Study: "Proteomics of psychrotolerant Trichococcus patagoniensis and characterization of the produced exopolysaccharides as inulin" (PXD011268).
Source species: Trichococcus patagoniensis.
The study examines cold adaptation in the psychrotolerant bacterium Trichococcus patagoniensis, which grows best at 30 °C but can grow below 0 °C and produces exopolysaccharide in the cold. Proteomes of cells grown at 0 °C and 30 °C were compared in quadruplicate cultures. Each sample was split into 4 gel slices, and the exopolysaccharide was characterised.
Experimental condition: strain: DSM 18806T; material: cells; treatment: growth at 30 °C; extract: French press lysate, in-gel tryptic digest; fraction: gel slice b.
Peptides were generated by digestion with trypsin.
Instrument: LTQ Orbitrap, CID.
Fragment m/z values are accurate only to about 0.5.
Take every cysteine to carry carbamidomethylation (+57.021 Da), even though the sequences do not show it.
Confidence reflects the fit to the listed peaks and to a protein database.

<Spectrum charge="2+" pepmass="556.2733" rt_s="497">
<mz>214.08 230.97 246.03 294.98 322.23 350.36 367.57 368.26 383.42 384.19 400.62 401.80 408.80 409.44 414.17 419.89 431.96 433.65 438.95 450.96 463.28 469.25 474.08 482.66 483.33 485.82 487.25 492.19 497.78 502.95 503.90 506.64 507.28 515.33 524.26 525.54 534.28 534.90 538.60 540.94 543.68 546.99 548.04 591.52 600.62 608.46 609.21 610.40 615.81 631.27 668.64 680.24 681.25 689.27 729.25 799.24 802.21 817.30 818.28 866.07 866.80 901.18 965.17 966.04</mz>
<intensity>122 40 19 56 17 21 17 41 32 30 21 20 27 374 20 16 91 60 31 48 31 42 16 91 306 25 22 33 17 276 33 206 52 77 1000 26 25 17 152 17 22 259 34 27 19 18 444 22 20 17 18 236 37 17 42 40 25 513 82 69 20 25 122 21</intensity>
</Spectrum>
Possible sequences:
  FM[Oxidation]HAPEHVK, probability 0.99
Modified residues: oxidation on M2
Elemental formula: C50H74N14O13S
Matched intensity: 48%
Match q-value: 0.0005
Ions assigned:
- 817.30: y7+
- 609.21: y5+
- 409.44: y7++
- 502.95: b4+
- 546.99: parent-H2O++
- 680.24: y6+
- 965.17: b8+
- 431.96: b3+
- 482.66: y8++
- 818.28: y7+ isotope
- 294.98: b2+
- 729.25: b6+
- 799.24: y7-H2O+
- 681.25: y6+ isotope
- 503.90: b4+ isotope
- 610.40: y5+ isotope
- 966.04: b8+ isotope
- 246.03: y2+